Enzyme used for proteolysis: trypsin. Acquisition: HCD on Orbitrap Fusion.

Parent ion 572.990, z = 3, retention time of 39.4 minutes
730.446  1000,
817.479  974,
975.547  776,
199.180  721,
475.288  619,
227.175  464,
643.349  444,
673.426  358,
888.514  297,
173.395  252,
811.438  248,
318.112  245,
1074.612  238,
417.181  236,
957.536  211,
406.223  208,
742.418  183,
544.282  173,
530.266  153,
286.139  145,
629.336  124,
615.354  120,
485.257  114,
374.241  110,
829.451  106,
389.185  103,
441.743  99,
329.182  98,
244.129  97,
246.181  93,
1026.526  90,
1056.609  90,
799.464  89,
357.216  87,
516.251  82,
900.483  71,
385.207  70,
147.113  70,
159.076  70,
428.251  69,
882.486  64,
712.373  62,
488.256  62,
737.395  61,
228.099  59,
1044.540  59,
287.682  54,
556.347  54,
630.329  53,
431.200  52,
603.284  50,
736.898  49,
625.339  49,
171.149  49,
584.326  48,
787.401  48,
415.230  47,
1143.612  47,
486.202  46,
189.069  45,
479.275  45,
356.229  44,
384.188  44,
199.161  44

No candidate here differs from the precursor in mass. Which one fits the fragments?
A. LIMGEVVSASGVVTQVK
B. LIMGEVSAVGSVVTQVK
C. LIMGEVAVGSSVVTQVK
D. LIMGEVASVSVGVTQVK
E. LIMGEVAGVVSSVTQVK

Best fit: A
The number of matched b and y ions is 19 for A, 15 for B, 13 for C, 14 for D and 11 for E.

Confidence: 99%
Fragment matches:
* 147.113 = y1
* 246.181 = y2
* 374.241 = y3
* 475.288 = y4
* 287.682 = y5 2+
* 673.426 = y6
* 730.446 = y7
* 817.479 = y8
* 888.514 = y9
* 975.547 = y10
* 1074.612 = y11
* 227.175 = b2
* 544.282 = b5
* 643.349 = b6
* 742.418 = b7
* 829.451 = b8
* 900.483 = b9
* 1044.540 = b11
* 1143.612 = b12
* 356.229 = y3-H2O
* 357.216 = y3-NH3
* 556.347 = y5-H2O
* 799.464 = y8-H2O
* 957.536 = y10-H2O
* 479.275 = y10-H2O 2+
* 1056.609 = y11-H2O
* 736.898 = y15-H2O 2+
* 625.339 = b6-H2O
* 811.438 = b8-H2O
* 1026.526 = b11-H2O
* 199.180 = a2
* 615.354 = a6
* 159.076 = internal SA
* 189.069 = internal MG
* 244.129 = internal SGV
* 286.139 = internal GEV
* 318.112 = internal MGE
* 329.182 = internal VTQ
* 385.207 = internal GEVV
* 417.181 = internal MGEV
* 428.251 = internal VVTQ
* 737.395 = y15-H2O 2+ 13C